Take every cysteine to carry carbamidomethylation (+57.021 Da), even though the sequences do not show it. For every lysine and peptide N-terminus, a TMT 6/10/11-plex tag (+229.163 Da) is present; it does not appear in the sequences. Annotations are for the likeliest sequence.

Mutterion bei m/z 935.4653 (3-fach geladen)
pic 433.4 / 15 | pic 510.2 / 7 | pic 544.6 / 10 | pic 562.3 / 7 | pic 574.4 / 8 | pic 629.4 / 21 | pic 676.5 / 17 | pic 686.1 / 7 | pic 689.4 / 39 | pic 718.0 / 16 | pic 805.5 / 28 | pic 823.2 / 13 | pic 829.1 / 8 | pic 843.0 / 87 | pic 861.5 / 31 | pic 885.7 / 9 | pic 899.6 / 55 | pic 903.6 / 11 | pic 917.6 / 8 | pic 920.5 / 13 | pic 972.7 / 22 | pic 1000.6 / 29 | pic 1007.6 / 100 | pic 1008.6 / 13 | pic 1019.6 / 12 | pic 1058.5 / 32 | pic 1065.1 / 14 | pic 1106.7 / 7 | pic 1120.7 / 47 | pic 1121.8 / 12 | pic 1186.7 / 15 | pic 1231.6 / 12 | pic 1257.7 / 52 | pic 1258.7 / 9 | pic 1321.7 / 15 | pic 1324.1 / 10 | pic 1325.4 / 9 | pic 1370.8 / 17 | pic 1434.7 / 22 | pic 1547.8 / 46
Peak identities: 433.4 [y2], 562.3 [y3], 676.5 [y4], 805.5 [y5], 920.5 [y6], 1007.6 [y7], 1120.7 [y8], 1257.7 [y9], 629.4 [y9 2+], 1370.8 [y10], 686.1 [y10 2+], 972.7 [y16 2+], 1058.5 [y18 2+], 1231.6 [y21 2+], 574.4 [b3], 689.4 [b4], 861.5 [b6], 1019.6 [b8], 510.2 [b8 2+], 1106.7 [b9], 1321.7 [b11], 1434.7 [b12], 718.0 [b12 2+], 1547.8 [b13], 843.0 [b14 2+], 899.6 [b15 2+], 1000.6 [b17 2+], 1065.1 [b18 2+], 1186.7 [b20 2+], 1008.6 [y7 13C], 1121.8 [y8 13C], 1258.7 [y9 13C]
ID: IACN[+0.9840]GDASSSQIIHISDENEGK - secure, 98%
Calculated monoisotopic mass: 2803.3700 Da | Mass error: +1.5 ppm | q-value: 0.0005 | Organism: Homo sapiens

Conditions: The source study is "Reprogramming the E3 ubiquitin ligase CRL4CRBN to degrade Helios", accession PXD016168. Organism: Homo sapiens. Digestion was done with trypsin. The instrument was Orbitrap Fusion Lumos, and the fragmentation method was CID. MS2 resolution: low (0.5 m/z tolerance).